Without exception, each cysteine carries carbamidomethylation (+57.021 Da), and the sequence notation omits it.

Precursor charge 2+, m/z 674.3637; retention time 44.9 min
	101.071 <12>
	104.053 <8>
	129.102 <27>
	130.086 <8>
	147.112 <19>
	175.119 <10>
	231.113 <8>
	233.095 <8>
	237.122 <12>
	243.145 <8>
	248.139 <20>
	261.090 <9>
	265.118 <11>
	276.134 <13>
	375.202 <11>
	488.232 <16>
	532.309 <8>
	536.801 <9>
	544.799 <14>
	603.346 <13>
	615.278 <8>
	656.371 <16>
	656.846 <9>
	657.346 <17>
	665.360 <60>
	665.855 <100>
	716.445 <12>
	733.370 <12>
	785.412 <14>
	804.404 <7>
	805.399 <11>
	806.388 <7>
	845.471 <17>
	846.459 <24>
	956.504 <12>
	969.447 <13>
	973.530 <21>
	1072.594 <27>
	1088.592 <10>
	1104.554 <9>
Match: QFVQELAKQEK
Confidence: 99%
Alternative assignments: none
Modified residues: none; Formula: C60H98N16O19; Theoretical neutral mass: 1346.7194 Da
Assigned peaks: 101.071 a1; 129.102 y1-H2O; 130.086 y1-NH3; 147.112 y1; 248.139 a2; 276.134 b2; 375.202 b3; 532.309 y4; 603.346 y5; 615.278 b5-NH3; 665.360 p-H2O++; 665.855 p-NH3++; 845.471 y7; 956.504 y8-NH3; 973.530 y8

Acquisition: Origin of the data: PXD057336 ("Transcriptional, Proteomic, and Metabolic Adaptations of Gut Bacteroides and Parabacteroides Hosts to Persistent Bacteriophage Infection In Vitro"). The protease here was trypsin. Instrument: Orbitrap Exploris 480; fragmentation: HCD.